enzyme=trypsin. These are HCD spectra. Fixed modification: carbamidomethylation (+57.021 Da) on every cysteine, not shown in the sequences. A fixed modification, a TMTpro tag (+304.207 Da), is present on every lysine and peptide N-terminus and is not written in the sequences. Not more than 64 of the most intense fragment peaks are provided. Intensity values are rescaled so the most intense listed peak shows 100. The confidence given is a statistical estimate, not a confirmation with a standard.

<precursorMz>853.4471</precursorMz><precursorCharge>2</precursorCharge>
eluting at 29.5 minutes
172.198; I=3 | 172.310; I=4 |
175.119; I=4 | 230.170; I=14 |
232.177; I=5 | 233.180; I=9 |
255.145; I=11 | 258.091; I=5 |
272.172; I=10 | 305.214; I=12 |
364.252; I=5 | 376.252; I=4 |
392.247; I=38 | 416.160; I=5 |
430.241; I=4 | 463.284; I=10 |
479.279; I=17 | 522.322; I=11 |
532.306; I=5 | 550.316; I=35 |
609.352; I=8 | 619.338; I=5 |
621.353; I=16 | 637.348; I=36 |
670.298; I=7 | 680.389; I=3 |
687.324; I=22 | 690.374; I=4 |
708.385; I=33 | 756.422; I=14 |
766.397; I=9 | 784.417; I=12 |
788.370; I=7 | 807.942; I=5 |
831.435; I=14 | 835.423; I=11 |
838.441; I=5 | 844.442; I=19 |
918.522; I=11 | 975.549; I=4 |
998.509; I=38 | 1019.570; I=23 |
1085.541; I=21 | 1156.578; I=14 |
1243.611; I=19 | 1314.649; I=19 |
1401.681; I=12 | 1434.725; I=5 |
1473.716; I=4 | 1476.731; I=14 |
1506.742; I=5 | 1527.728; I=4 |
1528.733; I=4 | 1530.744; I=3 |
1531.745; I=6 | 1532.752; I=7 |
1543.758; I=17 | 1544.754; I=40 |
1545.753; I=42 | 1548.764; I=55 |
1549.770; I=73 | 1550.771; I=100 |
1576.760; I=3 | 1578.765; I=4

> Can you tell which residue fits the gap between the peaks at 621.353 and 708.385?
The gap is 87.032, which matches serine (S), residue mass 87.032.

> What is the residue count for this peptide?
14 residues in total.

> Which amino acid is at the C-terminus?
R = arginine.

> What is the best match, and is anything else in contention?
SASASPLTPCSAPR (0.99)

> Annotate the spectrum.
y1 = 175.119, y2-NH3 = 255.145, int. PC = 258.091, y2 = 272.172, intact tag = 305.214, a1 = 364.252, b1 = 392.247, int. PCSA = 416.160, y4 = 430.241, b2 = 463.284, a3 = 522.322, b3-H2O = 532.306, b3 = 550.316, b4 = 621.353, y6-NH3 = 670.298, a5 = 680.389, y6 = 687.324, b5-H2O = 690.374, b5 = 708.385, y7 = 788.370, parent-H2O++ = 844.442, b7 = 918.522, y9 = 998.509, b8 = 1019.570, y10 = 1085.541, y11 = 1156.578, y12 = 1243.611, y13 = 1314.649, b12 = 1434.725

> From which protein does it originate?
MAP7 domain-containing protein 1 (Map7d1, A2AJI0), residues 366 to 379.